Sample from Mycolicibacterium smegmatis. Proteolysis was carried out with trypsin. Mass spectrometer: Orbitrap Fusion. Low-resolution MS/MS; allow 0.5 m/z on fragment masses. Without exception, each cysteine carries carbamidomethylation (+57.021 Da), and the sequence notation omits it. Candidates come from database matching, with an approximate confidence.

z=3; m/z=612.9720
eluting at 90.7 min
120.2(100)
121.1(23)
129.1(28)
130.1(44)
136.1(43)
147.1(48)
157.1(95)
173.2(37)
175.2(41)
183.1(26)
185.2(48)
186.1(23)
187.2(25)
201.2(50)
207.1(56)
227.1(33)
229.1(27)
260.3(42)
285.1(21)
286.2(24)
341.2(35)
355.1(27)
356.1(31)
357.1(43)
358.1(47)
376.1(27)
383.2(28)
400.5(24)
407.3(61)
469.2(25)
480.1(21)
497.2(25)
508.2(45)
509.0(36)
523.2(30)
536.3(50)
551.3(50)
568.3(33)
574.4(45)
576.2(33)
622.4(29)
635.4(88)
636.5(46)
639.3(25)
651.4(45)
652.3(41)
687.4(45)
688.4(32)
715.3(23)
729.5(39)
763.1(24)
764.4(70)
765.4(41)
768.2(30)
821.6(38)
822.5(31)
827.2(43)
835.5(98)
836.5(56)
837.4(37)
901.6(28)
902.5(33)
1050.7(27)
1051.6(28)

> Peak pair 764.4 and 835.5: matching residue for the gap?
Subtraction gives 71.1, which matches the residue mass of alanine (A) (71.0).

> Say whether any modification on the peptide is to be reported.
No, there is none to report.

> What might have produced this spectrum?
VGPENAAESFAEVEFIK
Conf.: 99%

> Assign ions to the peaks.
147.1 y1, 260.3 y2, 407.3 y3, 536.3 y4, 764.4 y6, 835.5 y7, 157.1 b2, 383.2 b4, 497.2 b5, 568.3 b6, 639.3 b7, 651.4 b13(2+), 1051.6 y9-H2O, 480.1 b5-NH3, 622.4 b7-NH3, 129.1 a2 or y1-H2O, 635.4 y5 or y11(2+), 120.2 Imm-F, 765.4 y6 isotope, 836.5 y7 isotope

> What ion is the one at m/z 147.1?
The signal at m/z 147.1 corresponds to y1, namely the last residue (K), charge 1+.